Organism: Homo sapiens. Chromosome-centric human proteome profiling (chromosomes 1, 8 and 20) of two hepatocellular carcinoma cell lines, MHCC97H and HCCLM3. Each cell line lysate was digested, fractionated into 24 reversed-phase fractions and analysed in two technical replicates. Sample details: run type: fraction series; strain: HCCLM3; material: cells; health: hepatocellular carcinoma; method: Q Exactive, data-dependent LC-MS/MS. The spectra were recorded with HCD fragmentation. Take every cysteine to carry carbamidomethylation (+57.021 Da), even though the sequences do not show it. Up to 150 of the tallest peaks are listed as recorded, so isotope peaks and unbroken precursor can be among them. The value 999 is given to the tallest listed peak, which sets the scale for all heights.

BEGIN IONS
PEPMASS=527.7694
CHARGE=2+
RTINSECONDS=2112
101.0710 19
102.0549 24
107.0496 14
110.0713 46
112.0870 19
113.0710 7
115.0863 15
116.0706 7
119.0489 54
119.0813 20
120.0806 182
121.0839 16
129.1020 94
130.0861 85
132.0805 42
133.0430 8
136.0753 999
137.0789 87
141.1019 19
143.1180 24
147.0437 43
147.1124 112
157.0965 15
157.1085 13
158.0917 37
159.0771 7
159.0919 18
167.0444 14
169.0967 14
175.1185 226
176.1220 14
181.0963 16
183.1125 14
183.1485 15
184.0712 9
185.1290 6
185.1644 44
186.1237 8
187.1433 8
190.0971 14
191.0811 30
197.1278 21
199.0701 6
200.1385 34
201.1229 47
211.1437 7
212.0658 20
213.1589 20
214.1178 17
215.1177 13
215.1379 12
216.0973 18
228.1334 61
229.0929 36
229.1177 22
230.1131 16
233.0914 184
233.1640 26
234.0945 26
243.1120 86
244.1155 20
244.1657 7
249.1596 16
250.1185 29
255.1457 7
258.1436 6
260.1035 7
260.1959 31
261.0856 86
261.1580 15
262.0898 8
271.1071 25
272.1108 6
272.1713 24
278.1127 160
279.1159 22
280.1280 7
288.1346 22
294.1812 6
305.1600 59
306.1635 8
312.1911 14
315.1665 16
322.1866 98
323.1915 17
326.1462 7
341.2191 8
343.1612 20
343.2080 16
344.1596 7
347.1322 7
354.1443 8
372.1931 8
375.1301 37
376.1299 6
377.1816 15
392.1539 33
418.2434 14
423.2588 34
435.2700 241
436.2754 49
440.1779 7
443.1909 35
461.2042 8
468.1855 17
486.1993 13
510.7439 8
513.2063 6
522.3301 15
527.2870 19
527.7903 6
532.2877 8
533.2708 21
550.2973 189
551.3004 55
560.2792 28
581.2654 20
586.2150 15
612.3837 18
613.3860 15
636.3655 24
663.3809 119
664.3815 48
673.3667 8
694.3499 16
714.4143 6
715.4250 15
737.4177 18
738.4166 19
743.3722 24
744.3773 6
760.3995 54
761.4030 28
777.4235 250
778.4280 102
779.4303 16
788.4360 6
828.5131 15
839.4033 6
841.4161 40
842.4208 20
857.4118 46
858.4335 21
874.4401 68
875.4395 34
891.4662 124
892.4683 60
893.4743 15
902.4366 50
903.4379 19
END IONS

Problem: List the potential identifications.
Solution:
#1 YNNLDLFR | near certain

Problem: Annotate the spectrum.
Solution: 136.0753: immonium Y; 777.4235: y6; 435.2700: y3; 175.1185: y1; 550.2973: y4; 120.0806: immonium F; 278.1127: b2; 891.4662: y7; 663.3809: y5; 778.4280: y6 isotope; 322.1866: y2; 137.0789: immonium Y isotope; 261.0856: b2-NH3; 874.4401: y7-NH3; 228.1334: internal-NL; 892.4683: y7 isotope; 305.1600: y2-NH3; 551.3004: y4 isotope; 760.3995: y6-NH3; 436.2754: y3 isotope; 664.3815: y5 isotope; 201.1229: internal-LD-CO; 158.0917: y1-NH3; 375.1301: b3-NH3; 229.0929: internal-NN; 875.4395: y7-NH3 isotope; 200.1385: internal-NL-CO; 392.1539: b3; 250.1185: a2; 761.4030: y6-NH3 isotope; 233.1640: internal-LF-CO; 229.1177: internal-LD; 279.1159: b2 isotope; 533.2708: y4-NH3; 343.1612: internal-NLD; 112.0870: immonium R-NH3; 323.1915: y2 isotope; 121.0839: immonium F isotope; 779.4303: y6 2nd isotope; 893.4743: y7 2nd isotope; 261.1580: internal-LF; 176.1220: y1 isotope; 418.2434: y3-NH3; 157.1085: y1-H2O; 532.2877: y4-H2O; 306.1635: y2-NH3 isotope; 262.0898: b2-NH3 isotope; 260.1035: b2-H2O; 376.1299: b3-NH3 isotope

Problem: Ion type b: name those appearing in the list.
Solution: b2 and b3.

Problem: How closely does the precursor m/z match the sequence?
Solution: Calculated m/z: 527.7694; error: -0.1 ppm.